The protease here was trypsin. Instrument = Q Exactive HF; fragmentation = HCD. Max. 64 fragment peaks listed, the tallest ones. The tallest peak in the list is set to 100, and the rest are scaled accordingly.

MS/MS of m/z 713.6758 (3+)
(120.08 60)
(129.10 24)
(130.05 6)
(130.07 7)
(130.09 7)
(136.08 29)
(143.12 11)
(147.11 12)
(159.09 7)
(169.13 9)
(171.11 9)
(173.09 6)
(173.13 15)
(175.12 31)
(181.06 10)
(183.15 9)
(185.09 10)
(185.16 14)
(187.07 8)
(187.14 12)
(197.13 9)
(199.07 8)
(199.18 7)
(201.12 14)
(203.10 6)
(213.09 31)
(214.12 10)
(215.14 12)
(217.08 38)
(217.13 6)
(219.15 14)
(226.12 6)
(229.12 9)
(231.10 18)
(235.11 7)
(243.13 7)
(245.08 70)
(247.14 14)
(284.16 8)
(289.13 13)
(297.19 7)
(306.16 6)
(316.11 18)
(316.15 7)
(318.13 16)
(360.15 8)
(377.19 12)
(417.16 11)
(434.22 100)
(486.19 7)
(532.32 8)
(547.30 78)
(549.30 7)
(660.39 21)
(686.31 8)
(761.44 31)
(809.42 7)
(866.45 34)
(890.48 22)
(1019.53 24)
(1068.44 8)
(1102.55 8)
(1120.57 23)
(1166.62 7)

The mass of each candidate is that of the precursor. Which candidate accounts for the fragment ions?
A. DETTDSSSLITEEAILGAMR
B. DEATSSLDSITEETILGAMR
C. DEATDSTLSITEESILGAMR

Option B: DEATSSLDSITEETILGAMR. How many b and y ions does each candidate match? 7 for A, 13 for B and 9 for C.

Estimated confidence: almost certain
Fragment matches: 143.12 = internal LG-CO; 171.11 = internal LG; 173.09 = internal AT; 173.13 = internal SL-CO; 175.12 = y1; 187.14 = internal IT-CO; 197.13 = internal IT-H2O; 201.12 = internal SL; 203.10 = internal TE-CO; 213.09 = internal TE-H2O; 215.14 = internal IT; 217.08 = a2; 229.12 = internal LD; 231.10 = internal TE; 245.08 = b2; 289.13 = y2-NH3; 306.16 = y2; 316.11 = b3; 377.19 = y3; 417.16 = b4; 434.22 = y4; 486.19 = b5-H2O; 547.30 = y5; 660.39 = y6; 686.31 = b7-H2O; 761.44 = y7; 809.42 = y15-H2O++; 890.48 = y8; 1019.53 = y9; 1102.55 = y10-H2O; 1120.57 = y10